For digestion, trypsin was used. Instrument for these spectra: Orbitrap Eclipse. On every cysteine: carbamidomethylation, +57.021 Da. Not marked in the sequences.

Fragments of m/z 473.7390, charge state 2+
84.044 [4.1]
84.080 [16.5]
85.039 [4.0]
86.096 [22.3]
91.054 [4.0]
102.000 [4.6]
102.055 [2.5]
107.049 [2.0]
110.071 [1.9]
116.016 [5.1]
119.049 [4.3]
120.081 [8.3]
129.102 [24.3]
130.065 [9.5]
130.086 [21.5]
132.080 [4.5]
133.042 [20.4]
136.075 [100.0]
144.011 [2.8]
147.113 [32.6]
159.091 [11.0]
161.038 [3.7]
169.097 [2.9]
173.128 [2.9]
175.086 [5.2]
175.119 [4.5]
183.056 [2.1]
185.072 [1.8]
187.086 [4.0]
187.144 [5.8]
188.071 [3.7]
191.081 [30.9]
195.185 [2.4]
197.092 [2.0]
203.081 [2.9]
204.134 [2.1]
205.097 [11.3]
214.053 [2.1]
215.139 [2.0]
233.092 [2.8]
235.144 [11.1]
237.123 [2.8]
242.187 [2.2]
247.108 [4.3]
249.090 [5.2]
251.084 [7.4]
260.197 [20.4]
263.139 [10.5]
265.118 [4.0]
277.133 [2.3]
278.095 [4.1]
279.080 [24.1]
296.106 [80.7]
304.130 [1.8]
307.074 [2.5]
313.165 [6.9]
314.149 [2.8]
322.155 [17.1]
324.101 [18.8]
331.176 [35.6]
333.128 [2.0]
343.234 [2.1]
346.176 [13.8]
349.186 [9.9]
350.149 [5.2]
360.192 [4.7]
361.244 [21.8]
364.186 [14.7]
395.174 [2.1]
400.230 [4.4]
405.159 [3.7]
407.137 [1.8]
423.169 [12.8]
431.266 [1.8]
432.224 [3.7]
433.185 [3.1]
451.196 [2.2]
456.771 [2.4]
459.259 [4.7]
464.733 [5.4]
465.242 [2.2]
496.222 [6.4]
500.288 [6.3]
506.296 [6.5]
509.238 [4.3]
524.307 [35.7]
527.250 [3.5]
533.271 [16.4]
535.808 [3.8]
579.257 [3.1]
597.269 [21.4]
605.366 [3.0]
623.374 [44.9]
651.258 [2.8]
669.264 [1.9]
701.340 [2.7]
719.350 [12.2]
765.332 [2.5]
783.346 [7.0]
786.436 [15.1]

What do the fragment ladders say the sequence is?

Precursor m/z = 473.7390, charge = 2+, neutral mass = 945.463 Da.

y ions, from the C-terminus, starting at water plus a proton (19.018):
y1 147.113: +128.095 = K
y2 260.197: +113.084 = L/I
y3 361.244: +101.047 = T
y4 524.307: +163.063 = Y
y5 623.374: +99.067 = V
y6 786.436: +163.062 = Y
Intact peptide (MH+) less the final y ion: 160.03 = C(+57.02)

We read the b series from the N-terminus, starting from a proton (1.007):
b2 324.101: +323.094 = possibly C(+57.02) + Y
b3 423.169: +99.068 = V

The peptide comes out as CYVYTIK, calculated mass 945.463 Da. The steps do not tell L from I, so the letters chosen there are not shown by the ladders.

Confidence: secure, 99%
Ion assignments:
m/z 84.080: imm. K-NH3
m/z 86.096: imm. L/I
m/z 129.102: y1-H2O
m/z 130.086: y1-NH3
m/z 133.042: a1
m/z 136.075: imm. Y
m/z 147.113: y1
m/z 187.144: int TI-CO
m/z 215.139: int TI
m/z 235.144: int YV-CO
m/z 237.123: int YT-CO
m/z 242.187: y2-H2O
m/z 247.108: int YT-H2O
m/z 260.197: y2
m/z 263.139: int YV
m/z 265.118: int YT
m/z 296.106: a2
m/z 324.101: b2
m/z 343.234: y3-H2O
m/z 346.176: int VYT-H2O
m/z 361.244: y3
m/z 364.186: int VYT
m/z 395.174: a3
m/z 405.159: b3-H2O
m/z 423.169: b3
m/z 464.733: prec-H2O++
m/z 506.296: y4-H2O
m/z 524.307: y4
m/z 527.250: int YVYT
m/z 605.366: y5-H2O
m/z 623.374: y5
m/z 669.264: b5-H2O
m/z 786.436: y6